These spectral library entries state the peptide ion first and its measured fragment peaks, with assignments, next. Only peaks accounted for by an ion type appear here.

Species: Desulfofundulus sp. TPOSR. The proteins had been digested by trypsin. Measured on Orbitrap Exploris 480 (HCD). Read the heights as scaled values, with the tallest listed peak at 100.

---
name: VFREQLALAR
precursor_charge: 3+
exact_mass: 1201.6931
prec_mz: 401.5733
mz: [120.081, 175.120, 219.150, 246.157, 359.242, 430.284, 478.789, 543.365, 543.808, 552.321, 561.278, 632.356, 660.349, 773.435]
abundance: [18, 25, 5, 10, 26, 32, 21, 8, 15, 100, 6, 6, 22, 5]
assignment: ["imm. F", "y1", "a2", "y2", "y3", "y4", "y8(2+)", "y5", "y9-NH3(2+)", "y9(2+)", "internal FREQ", "a5", "b5", "b6"]
Match probability: 99%

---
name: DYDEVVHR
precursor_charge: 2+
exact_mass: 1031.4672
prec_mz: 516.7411
mz: [110.072, 136.076, 175.120, 245.078, 251.104, 279.098, 311.178, 312.179, 377.695, 394.125, 411.247, 459.231, 510.316, 523.168, 621.347, 639.359, 736.375, 737.361, 754.388]
abundance: [4, 28, 31, 11, 100, 18, 4, 17, 9, 16, 37, 7, 33, 10, 8, 36, 7, 6, 91]
assignment: ["imm. H", "imm. Y", "y1", "internal DE", "a2", "b2", "y5-H2O(2+)", "y2", "y6(2+)", "b3", "y3", "y7(2+)", "y4", "b4", "y5-H2O", "y5", "y6-H2O", "y6-NH3", "y6"]
Match probability: 99%

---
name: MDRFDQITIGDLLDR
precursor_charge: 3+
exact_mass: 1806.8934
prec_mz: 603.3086
mz: [101.072, 104.054, 120.082, 175.120, 187.145, 197.129, 215.141, 286.140, 397.171, 403.231, 495.234, 495.731, 504.236, 516.316, 631.341, 665.275, 688.366, 793.333, 801.452, 878.422, 902.498, 906.415, 989.454, 1007.466, 1292.600]
abundance: [4, 8, 6, 16, 17, 4, 7, 4, 6, 8, 5, 5, 8, 23, 16, 19, 100, 54, 39, 8, 39, 14, 19, 13, 3]
assignment: ["imm. Q", "imm. M", "imm. F", "y1", "internal IT-CO", "internal IT-H2O", "internal IT", "internal IGD", "b6(2+)", "y3", "b8-H2O(2+)", "b8-H2O(2+) isotope", "b8(2+)", "y4", "y5", "b5", "y6", "b6", "y7", "a7", "y8", "b7", "b8-H2O", "b8", "b11"]
Match probability: 99%